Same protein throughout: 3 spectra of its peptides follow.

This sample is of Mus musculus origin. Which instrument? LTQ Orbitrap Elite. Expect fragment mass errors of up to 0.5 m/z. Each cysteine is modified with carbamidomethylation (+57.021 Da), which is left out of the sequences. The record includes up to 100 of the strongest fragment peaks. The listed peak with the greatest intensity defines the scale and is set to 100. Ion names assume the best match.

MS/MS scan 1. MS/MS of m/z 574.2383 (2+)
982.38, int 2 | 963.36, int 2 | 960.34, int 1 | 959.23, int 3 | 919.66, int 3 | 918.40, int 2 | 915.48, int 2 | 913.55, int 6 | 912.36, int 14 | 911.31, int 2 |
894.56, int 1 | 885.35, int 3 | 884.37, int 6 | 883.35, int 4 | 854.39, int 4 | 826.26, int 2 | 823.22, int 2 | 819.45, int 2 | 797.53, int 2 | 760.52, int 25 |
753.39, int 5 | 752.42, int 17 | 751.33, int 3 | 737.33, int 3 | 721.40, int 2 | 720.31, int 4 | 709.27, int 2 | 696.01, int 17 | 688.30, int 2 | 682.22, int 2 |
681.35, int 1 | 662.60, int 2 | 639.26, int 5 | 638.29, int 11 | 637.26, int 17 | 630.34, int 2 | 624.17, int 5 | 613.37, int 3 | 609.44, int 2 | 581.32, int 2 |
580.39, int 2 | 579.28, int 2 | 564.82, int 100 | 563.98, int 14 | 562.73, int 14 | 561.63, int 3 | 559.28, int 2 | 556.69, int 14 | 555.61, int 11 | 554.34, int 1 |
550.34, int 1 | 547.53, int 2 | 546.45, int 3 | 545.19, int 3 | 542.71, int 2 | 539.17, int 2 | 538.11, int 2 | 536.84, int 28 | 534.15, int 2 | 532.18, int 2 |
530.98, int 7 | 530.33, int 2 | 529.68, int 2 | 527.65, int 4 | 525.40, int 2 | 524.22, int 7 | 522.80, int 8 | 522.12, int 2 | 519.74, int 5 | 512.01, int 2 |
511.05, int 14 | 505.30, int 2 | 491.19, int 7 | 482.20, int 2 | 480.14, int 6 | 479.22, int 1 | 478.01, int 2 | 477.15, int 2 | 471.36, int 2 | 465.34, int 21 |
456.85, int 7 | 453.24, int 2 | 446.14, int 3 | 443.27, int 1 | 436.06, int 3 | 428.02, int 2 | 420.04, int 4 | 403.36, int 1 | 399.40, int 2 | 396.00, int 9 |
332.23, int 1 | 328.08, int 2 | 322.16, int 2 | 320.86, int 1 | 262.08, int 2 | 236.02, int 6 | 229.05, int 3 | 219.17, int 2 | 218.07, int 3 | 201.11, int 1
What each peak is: 236.02 [y2 +CG], 396.00 [y3 +C], 511.05 [y4 +D], 624.17 [y5 +L], 826.26 [y7 +MA], 963.36 [y8 +H], 322.16 [b3 +AIH], 524.22 [b5 +MA], 637.26 [b6 +L], 752.42 [b7 +D], 912.36 [b8 +C], 536.84 [b9++ +C], 218.07 [y2-H2O], 884.37 [a8], 564.82 [precursor-H2O++], 512.01 [y4 M+1], 525.40 [b5 M+1], 753.39 [b7 M+1], 913.55 [b8 M+1]
Best hit: AIHMALDCCG [near certain]

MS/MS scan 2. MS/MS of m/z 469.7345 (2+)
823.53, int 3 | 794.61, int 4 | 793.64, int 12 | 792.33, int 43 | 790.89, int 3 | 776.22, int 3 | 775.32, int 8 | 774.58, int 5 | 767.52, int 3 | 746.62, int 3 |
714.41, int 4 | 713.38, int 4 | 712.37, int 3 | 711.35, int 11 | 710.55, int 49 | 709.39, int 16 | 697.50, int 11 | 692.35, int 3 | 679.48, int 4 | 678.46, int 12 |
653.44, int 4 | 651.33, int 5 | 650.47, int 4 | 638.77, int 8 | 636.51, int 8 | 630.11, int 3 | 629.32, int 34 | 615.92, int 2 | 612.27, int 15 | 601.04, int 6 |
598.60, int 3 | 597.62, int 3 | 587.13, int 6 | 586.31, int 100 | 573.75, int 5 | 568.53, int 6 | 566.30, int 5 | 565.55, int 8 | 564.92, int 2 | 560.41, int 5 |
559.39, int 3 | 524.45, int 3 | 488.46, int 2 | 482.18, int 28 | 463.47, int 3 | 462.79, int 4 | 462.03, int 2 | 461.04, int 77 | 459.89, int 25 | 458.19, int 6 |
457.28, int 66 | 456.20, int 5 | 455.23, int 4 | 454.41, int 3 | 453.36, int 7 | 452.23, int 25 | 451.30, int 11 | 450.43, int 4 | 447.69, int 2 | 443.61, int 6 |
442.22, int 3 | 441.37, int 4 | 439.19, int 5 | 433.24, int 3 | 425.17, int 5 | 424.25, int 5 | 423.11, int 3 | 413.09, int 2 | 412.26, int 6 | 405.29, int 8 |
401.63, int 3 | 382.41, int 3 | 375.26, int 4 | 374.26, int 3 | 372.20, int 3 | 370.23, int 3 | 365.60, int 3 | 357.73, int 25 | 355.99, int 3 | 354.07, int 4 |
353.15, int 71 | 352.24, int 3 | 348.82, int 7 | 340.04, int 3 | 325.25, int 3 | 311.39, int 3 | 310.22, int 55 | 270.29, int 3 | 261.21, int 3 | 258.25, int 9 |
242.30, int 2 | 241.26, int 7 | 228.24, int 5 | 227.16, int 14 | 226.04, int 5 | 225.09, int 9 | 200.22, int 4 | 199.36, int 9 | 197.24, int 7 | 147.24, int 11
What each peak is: 147.24 [y1 +K], 310.22 [y2 +Y], 457.28 [y3 +F], 586.31 [y4 +E], 714.41 [y5 +Q], 357.73 [y5++], 225.09 [b2 +[Dehydrated]-EL], 353.15 [b3 +Q], 482.18 [b4 +E], 629.32 [b5 +F], 792.33 [b6 +Y], 612.27 [b5-NH3], 775.32 [b6-NH3], 197.24 [a2], 325.25 [a3], 461.04 [precursor-H2O++], 354.07 [b3 M+1], 458.19 [y3 M+1], 587.13 [y4 M+1], 776.22 [b6-NH3 M+1]
Best hit: [Dehydrated]-ELQEFYK [near certain]

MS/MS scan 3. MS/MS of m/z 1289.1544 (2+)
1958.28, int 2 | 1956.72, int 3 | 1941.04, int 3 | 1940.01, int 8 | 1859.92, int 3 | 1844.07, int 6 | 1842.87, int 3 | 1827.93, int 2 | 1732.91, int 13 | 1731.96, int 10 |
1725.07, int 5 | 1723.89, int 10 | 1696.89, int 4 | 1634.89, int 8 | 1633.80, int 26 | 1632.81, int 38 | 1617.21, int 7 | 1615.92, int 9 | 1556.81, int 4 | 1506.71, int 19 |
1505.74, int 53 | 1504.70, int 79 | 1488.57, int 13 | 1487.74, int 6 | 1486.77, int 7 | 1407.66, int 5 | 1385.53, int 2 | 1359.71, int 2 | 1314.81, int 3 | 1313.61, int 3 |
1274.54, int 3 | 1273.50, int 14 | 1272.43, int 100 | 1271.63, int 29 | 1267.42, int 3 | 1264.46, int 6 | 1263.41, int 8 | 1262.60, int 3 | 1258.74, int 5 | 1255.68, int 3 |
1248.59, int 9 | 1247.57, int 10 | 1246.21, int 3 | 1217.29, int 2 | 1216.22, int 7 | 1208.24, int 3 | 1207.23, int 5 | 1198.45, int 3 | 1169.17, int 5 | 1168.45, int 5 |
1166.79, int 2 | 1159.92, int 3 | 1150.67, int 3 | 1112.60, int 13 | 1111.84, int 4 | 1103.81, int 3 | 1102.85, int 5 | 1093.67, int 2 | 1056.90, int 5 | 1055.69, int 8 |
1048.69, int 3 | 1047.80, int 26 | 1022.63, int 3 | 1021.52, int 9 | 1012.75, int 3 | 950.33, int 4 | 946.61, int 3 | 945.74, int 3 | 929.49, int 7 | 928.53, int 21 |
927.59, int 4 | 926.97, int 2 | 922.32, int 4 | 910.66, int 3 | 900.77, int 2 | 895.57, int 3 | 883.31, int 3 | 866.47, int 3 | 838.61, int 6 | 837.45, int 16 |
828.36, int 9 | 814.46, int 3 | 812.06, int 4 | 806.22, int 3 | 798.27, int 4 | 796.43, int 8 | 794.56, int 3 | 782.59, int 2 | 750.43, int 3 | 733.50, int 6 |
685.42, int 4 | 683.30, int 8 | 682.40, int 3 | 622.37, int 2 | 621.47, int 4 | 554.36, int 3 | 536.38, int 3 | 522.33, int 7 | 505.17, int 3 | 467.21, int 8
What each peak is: 522.33 [y4], 621.47 [y5 +V], 750.43 [y6 +E], 837.45 [y7 +S], 1021.52 [y9 +AI], 1150.67 [y10 +E], 1247.57 [y11 +P], 1407.66 [y12 +C], 1504.70 [y13 +P], 1632.81 [y14 +K], 1731.96 [y15 +V], 866.47 [y15++], 1859.92 [y16 +Q], 1047.80 [y18++ +SF], 1556.81 [b13], 1827.93 [b16 +AIS], 505.17 [y4-NH3], 1486.77 [y13-H2O], 1842.87 [y16-NH3], 467.21 [b4-NH3], 554.36 [b5-NH3], 828.36 [b7-H2O], 927.59 [b8-H2O], 928.53 [b8-NH3], 1055.69 [b9-H2O], 1313.61 [b11-NH3], 1723.89 [b15-NH3], 1940.01 [b17-NH3], 838.61 [y7 M+1], 929.49 [b8-NH3 M+1], 1022.63 [y9 M+1], 1248.59 [y11 M+1], 1505.74 [y13 M+1], 1633.80 [y14 M+1], 1725.07 [b15-NH3 M+1], 1732.91 [y15 M+1], 1941.04 [b17-NH3 M+1]
Best hit: QLLESFQVKPCPEAISEVFNNK [near certain]

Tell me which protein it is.
CD9 antigen (Cd9, P40240).

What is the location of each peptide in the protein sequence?
ELQEFYK (118-124), AIHMALDCCG (143-152), QLLESFQVKPCPEAISEVFNNK (169-190).

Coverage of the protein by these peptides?
Coverage = 39/226 residues = 17%.